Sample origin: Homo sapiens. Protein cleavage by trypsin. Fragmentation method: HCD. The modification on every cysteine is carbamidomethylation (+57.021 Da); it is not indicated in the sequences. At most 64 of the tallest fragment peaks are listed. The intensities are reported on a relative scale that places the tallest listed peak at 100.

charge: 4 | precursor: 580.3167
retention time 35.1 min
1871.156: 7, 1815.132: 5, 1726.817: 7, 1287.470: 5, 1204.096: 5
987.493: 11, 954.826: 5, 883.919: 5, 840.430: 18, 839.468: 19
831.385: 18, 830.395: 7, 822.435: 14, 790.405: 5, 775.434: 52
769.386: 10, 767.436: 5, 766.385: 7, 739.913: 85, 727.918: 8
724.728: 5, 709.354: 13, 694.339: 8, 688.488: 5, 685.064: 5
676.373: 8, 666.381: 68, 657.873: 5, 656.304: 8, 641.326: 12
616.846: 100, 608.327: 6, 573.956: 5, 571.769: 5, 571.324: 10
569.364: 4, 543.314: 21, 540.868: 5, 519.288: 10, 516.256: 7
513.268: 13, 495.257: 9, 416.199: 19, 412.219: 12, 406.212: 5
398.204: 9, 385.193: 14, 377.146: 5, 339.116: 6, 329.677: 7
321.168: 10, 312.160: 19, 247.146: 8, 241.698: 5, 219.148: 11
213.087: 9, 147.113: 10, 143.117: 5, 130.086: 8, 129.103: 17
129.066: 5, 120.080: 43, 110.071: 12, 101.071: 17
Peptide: KDPATQQAFVFGQNLRDRVK (prob. 0.90)
Formula: C102H164N32O30 | Monoisotopic mass: 2317.2291 Da | Mass error: +3.7 ppm | Bonds covered: 9 of 19 | Protein: Ran-binding protein 3 (RANBP3, Q9H6Z4) | Location: 252-271 | Neutral mass: 2317.238 Da | Stretches of unproven order: K1-A4, G12-V19
Fragment ions:
1871.156: 7 [?], 1815.132: 5 [?], 1726.817: 7 [?], 1287.470: 5 [?], 1204.096: 5 [?]
987.493: 11 [b9], 954.826: 5 [?], 883.919: 5 [?], 840.430: 18 [b8], 839.468: 19 [y14(2+)]
831.385: 18 [?], 830.395: 7 [?], 822.435: 14 [?], 790.405: 5 [?], 775.434: 52 [y13(2+)]
769.386: 10 [b7], 767.436: 5 [?], 766.385: 7 [?], 739.913: 85 [y12(2+)], 727.918: 8 [?]
724.728: 5 [?], 709.354: 13 [?], 694.339: 8 [?], 688.488: 5 [?], 685.064: 5 [?]
676.373: 8 [?], 666.381: 68 [y11(2+)], 657.873: 5 [y11-NH3(2+)], 656.304: 8 [?], 641.326: 12 [b6]
616.846: 100 [y10(2+)], 608.327: 6 [y10-NH3(2+)], 573.956: 5 [?], 571.769: 5 [?], 571.324: 10 [?]
569.364: 4 [?], 543.314: 21 [y9(2+)], 540.868: 5 [?], 519.288: 10 [?], 516.256: 7 [?]
513.268: 13 [b5], 495.257: 9 [b5-H2O], 416.199: 19 [?], 412.219: 12 [b4], 406.212: 5 [?]
398.204: 9 [internal PATQ], 385.193: 14 [b7(2+)], 377.146: 5 [?], 339.116: 6 [?], 329.677: 7 [?]
321.168: 10 [b6(2+)], 312.160: 19 [b6-H2O(2+)], 247.146: 8 [internal FV], 241.698: 5 [?], 219.148: 11 [internal FV-CO]
213.087: 9 [internal DP], 147.113: 10 [y1], 143.117: 5 [?], 130.086: 8 [y1-NH3], 129.103: 17 [y1-H2O]
129.066: 5 [?], 120.080: 43 [imm. F], 110.071: 12 [?], 101.071: 17 [imm. Q]